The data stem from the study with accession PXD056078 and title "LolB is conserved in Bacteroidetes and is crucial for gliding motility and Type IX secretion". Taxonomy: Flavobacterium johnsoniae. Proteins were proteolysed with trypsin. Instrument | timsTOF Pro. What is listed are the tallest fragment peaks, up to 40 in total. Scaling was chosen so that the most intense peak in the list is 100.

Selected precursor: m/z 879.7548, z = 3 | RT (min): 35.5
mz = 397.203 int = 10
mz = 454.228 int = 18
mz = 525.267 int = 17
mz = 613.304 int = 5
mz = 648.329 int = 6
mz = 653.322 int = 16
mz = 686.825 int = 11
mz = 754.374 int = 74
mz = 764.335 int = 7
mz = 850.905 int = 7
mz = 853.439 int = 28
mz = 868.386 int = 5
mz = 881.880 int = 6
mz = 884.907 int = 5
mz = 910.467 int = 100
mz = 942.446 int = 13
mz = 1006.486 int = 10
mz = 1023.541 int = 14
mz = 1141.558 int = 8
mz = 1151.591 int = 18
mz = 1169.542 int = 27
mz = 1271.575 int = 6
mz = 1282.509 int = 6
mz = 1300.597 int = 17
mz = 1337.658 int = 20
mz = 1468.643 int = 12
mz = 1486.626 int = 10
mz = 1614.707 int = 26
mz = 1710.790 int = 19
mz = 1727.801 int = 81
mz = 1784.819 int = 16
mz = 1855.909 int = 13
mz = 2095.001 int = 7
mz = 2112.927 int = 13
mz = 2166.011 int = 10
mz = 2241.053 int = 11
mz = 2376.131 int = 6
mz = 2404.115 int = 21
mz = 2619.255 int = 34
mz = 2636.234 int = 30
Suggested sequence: ELKNYTQEYMADQLGVTQAGYSK
Probability correct: 99%
Modifications: none
Formula: C115H177N29O40S
Precursor mass error: -0.1 ppm
Cleavages seen: 14 of 22
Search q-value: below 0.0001
Stretches of unproven order: E1-Y5, T6-E8, A11-D12, S22-K23
Ion assignments: 910.467 -> y9+ | 1727.801 -> b14+ | 754.374 -> y7+ | 853.439 -> y8+ | 1169.542 -> b9+ | 1614.707 -> b13+ | 2404.115 -> b21+ | 1337.658 -> y13+ | 1710.790 -> b14-NH3+ | 1151.591 -> y11+ | 454.228 -> y4+ | 1300.597 -> b10+ | 525.267 -> y5+ | 653.322 -> y6+ | 1784.819 -> b15+ | 1023.541 -> y10+ | 942.446 -> b16++ | 1468.643 -> b12-H2O+ | 2241.053 -> b20+ | 2166.011 -> b19-H2O+ | 1486.626 -> b12+ | 1006.486 -> b8+ | 397.203 -> y3+ | 2095.001 -> b18-H2O+ | 648.329 -> b5+